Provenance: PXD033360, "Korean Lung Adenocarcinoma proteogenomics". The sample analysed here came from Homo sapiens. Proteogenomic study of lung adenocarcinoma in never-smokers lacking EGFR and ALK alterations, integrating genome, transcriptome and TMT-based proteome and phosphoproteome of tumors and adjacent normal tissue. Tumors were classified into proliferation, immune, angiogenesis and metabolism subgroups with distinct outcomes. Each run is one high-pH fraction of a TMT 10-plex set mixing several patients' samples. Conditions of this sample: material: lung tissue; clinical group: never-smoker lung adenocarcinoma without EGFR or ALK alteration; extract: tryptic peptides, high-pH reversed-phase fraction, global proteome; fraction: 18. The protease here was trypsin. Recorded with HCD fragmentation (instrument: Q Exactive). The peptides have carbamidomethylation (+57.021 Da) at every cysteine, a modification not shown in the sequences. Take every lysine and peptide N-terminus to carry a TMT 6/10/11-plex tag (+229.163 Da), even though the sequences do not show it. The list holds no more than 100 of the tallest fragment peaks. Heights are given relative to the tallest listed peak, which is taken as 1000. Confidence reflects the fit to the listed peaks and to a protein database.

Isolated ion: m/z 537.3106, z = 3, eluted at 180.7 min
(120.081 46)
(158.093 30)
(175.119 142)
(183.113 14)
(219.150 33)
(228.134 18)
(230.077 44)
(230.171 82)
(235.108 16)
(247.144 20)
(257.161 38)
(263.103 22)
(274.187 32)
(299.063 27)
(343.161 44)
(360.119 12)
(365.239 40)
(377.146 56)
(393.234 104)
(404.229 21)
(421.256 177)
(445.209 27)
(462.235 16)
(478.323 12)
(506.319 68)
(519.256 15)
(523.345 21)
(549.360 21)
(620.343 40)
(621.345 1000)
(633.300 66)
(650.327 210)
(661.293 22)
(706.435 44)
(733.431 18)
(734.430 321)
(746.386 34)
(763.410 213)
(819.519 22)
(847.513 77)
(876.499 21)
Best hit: YLDLILNDFVR - very strong, 99%
Monoisotopic mass: 1608.9078 Da; Error: +1.3 ppm; Share of listed intensity explained: 93%; Cleavages seen: 9 of 10; Protein: Lysine--tRNA ligase (KARS1, Q15046); Position in protein: 231-241; Species: Homo sapiens; Residues the ladder does not order: N7-D8
Peak identities: 175.119 = y1, 274.187 = y2, 421.256 = y3, 650.327 = y5, 763.410 = y6, 876.499 = y7, 393.234 = b1, 506.319 = b2, 621.345 = b3, 734.430 = b4, 847.513 = b5, 158.093 = y1-NH3, 257.161 = y2-NH3, 404.229 = y3-NH3, 519.256 = y4-NH3, 633.300 = y5-NH3, 746.386 = y6-NH3, 365.239 = a1, 478.323 = a2, 706.435 = a4, 819.519 = a5, 219.150 = internal FV-CO, 228.134 = internal LN, 230.077 = internal ND, 235.108 = internal DF-CO, 247.144 = internal FV, 263.103 = internal DF, 343.161 = internal LND, 377.146 = internal NDF, 120.081 = imm. F, 230.171 = cleaved tag